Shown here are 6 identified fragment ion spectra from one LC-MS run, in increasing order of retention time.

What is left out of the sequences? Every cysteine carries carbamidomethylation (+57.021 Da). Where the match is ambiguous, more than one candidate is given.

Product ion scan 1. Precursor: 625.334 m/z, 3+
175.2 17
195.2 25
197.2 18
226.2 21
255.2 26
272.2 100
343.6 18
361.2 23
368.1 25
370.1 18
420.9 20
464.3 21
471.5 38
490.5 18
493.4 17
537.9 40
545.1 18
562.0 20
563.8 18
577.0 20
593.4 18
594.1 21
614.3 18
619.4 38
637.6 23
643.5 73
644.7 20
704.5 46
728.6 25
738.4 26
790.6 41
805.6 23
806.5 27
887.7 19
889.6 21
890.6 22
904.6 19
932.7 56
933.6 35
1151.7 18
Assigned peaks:
175.2 → y1
197.2 → b2-NH3
255.2 → y2-NH3
272.2 → y2
368.1 → b7²⁺
471.5 → y8²⁺
577.0 → b11-H2O²⁺
637.6 → b6
704.5 → y6
728.6 → b14-H2O²⁺
805.6 → y7
932.7 → b9
933.6 → b9 iso1
Possible identities:
1) GRPQPTPVVHTTTTEPR [90%]

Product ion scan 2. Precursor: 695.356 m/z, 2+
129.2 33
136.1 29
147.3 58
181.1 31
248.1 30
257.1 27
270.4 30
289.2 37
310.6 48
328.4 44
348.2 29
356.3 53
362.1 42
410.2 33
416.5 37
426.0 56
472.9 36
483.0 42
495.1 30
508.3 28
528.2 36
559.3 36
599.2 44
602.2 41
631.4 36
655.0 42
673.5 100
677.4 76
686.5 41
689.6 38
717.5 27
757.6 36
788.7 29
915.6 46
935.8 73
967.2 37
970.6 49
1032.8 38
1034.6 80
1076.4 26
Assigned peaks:
129.2 → y1-H2O
147.3 → y1
248.1 → y2
257.1 → b3
356.3 → b4
602.2 → b6
673.5 → y6
686.5 → precursor-H2O²⁺
717.5 → b7
788.7 → y7
935.8 → y8
1034.6 → y9
Possible identities:
1) AANVVM(ox)DPNTITK [99%]

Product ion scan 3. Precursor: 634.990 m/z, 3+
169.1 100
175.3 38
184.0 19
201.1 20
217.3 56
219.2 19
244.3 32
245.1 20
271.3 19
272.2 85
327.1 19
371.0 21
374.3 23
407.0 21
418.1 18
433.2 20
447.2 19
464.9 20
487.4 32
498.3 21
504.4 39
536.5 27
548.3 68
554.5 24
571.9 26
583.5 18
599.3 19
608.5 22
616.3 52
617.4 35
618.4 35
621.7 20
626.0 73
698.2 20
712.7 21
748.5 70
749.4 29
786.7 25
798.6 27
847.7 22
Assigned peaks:
175.3 → y1
217.3 → a2
271.3 → y2-NH3
464.9 → b8²⁺
498.3 → b5-H2O
548.3 → y4
626.0 → y10²⁺
748.5 → y6
749.4 → y6 iso1
786.7 → y13²⁺
847.7 → y7
Possible identities:
1) IMSAIHM(ox)QQVAEPYIR [98%]

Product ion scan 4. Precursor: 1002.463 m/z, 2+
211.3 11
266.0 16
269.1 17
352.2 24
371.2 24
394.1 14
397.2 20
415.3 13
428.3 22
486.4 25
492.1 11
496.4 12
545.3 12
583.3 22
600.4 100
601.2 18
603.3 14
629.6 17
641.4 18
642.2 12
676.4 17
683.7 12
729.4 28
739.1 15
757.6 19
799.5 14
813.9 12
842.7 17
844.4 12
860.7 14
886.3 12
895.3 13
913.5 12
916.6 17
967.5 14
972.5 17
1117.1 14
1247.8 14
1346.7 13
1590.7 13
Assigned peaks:
211.3 → b2-NH3
486.4 → y5-NH3 or y9²⁺
600.4 → y6
641.4 → b6-NH3
729.4 → y7 or a7
757.6 → b7
842.7 → y8
1247.8 → y11
1346.7 → y12
1590.7 → y14
Possible identities:
1) LNEGDEVEFEIEPGQNGK [90%]

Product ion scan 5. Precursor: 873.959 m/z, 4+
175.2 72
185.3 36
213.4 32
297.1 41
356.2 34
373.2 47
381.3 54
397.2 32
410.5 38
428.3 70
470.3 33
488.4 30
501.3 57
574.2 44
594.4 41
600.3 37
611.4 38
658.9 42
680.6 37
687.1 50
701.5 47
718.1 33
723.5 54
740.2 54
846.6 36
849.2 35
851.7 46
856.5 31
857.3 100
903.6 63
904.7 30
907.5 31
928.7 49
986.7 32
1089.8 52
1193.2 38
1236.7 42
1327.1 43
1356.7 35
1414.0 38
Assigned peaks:
175.2 → y1
373.2 → y3
501.3 → y4
600.3 → y5
701.5 → y6
857.3 → y16²⁺
928.7 → y8
1327.1 → y12
1414.0 → y13
Possible identities:
1) VFNAAGQM(ox)THLSTPVPLPTTSPTSLNLTVQPTR [90%]

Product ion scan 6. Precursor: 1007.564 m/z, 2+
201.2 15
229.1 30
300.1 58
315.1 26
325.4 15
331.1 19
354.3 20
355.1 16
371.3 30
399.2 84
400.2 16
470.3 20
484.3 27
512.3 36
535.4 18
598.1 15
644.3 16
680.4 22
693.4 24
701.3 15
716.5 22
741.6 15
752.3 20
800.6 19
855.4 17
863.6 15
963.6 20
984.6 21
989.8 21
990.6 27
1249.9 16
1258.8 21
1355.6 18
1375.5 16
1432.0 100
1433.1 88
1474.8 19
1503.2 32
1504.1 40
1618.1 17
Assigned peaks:
201.2 → a2
229.1 → b2
300.1 → b3
371.3 → a4
399.2 → b4
400.2 → b4 iso1
484.3 → a5
512.3 → b5
680.4 → b7
716.5 → y14²⁺
752.3 → y15²⁺
800.6 → y8
963.6 → y9
1432.0 → y14
1433.1 → y14 iso1
1503.2 → y15
Possible identities:
1) DLAVIAPQGVSYGDIVGVLK [90%]

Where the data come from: Digest: trypsin. Fragmentation: HCD. MS2 resolution: low (0.5 m/z tolerance).